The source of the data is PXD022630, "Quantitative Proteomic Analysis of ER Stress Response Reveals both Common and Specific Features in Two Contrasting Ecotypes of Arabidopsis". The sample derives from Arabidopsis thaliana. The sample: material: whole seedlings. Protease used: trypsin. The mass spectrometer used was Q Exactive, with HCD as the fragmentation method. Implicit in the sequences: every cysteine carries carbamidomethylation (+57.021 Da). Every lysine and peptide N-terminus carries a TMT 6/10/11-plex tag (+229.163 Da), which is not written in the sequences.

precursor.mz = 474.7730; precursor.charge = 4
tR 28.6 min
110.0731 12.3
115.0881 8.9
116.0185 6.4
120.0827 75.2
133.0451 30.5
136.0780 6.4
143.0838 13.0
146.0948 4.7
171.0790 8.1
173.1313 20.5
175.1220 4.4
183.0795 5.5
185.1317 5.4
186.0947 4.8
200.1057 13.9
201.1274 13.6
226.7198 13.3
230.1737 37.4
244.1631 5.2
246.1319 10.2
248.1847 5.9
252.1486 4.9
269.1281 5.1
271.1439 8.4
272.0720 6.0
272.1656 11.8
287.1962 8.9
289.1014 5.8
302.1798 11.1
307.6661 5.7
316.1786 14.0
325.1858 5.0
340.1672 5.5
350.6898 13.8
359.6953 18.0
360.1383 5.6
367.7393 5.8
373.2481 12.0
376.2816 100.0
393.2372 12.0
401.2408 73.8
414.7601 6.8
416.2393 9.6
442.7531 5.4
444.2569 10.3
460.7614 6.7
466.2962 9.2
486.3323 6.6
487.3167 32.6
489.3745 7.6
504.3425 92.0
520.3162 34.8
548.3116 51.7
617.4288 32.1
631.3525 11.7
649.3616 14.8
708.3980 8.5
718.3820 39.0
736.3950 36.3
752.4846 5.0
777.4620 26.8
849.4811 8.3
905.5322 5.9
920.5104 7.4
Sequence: GNFTSIAAQCLQK - 0.99
Calculated monoisotopic mass: 1895.0341 Da
Error: +15.2 ppm
Matched intensity: 78%
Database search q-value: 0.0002
Observed mass: 1895.063 Da
Order not shown by the fragments: A8-Q9
What each peak is: 376.2816 is y1; 504.3425 is y2; 617.4288 is y3; 777.4620 is y4; 287.1962 is b1; 401.2408 is b2; 548.3116 is b3; 649.3616 is b4; 736.3950 is b5; 849.4811 is b6; 920.5104 is b7; 486.3323 is y2-H2O; 487.3167 is y2-NH3; 244.1631 is y2-NH3^2+; 631.3525 is b4-H2O; 718.3820 is b5-H2O; 373.2481 is a2; 520.3162 is a3; 708.3980 is a5; 115.0881 is AA-CO internal; 143.0838 is AA internal; 173.1313 is SI-CO internal; 185.1317 is IA internal; 200.1057 is AQ internal; 201.1274 is SI internal; 271.1439 is AAQ internal; 272.1656 is SIA internal; 289.1014 is QC internal; 302.1798 is TSI internal; 360.1383 is AQC internal; 120.0827 is imm F; 133.0451 is imm C(cam); 230.1737 is tag ion